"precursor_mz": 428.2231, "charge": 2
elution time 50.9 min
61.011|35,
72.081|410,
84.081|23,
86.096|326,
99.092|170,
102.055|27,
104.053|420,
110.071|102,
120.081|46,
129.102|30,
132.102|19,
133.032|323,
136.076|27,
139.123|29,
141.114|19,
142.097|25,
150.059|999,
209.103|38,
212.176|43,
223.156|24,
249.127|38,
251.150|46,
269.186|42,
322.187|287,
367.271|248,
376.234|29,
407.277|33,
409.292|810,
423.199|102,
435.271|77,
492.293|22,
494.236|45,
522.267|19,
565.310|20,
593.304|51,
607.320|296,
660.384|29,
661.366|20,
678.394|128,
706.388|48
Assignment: IAHIGDVM
Confidence in the match: 98%
Modifications: none; Molecular formula: C37H62N10O11S; Explained intensity: 61%; Bonds covered: 5 of 7; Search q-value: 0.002; Protein: Adipocyte plasma membrane-associated protein (APMAP, Q9HDC9); Location: 105-112; Order not fixed by the main ion series: I1-H3
Interpreted peaks: 150.059 [y1]; 249.127 [y2]; 322.187 [b3]; 435.271 [b4]; 492.293 [b5]; 607.320 [b6]; 706.388 [b7]; 407.277 [a4]; 678.394 [a7]; 209.103 [internal AH]; 223.156 [internal HI-CO]; 251.150 [internal HI]; 423.199 [internal HIGD]; 72.081 [V immonium]; 86.096 [L/I immonium]; 104.053 [M immonium]; 110.071 [H immonium]

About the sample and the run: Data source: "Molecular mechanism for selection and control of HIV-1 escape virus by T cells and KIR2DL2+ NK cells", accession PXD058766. The study covers Homo sapiens and Human immunodeficiency virus 1. The sample: strain: CD4.221-C*12:02; material: B lymphoblastoid cells; treatment: HIV-1 NL4-3 PolV472A infection; genotype: virus Pol V472A mutant; time: 3 days post infection; extract: HLA class I peptides (W6/32 immunoprecipitation); fraction: even fraction pool. The samples were not digested with a protease. Measured on Q Exactive HF.